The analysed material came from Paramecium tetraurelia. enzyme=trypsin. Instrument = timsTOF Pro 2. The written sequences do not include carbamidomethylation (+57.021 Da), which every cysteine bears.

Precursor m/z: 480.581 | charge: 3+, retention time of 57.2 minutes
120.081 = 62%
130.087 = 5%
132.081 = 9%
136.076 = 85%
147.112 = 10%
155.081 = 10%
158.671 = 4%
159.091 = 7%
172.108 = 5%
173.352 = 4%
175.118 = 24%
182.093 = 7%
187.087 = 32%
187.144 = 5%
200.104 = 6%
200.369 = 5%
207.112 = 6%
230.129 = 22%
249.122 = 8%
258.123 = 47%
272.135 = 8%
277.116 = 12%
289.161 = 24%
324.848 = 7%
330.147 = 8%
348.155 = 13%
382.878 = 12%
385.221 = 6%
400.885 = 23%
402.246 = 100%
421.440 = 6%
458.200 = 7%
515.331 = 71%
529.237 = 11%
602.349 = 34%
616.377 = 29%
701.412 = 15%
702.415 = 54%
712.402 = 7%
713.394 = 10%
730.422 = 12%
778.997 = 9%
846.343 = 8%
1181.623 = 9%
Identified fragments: y1 (175.118); y2 (289.161); y3 (402.246); y4 (515.331); y5 (616.377); y6 (730.422); b2 (200.104); y2-NH3 (272.135); y3-NH3 (385.221); y6-H2O (712.402); y6-NH3 (713.394); b2-H2O (182.093); b3-NH3 (330.147); b4-H2O (458.200); b5-H2O (529.237); a2 (172.108); internal-FE-CO (249.122); internal-FE (277.116); internal-AFE (348.155); imm F (120.081); imm Y (136.076)
Sequences that fit:
  QAFEAYNTLLNR 0.99
Molecular formula: C64H98N18O20
Calculated mass: 1438.7205 Da
Share of listed intensity explained: 60%
Bonds covered: 7 of 11
Residues the ladder does not order: Q1-A2, F3-Y6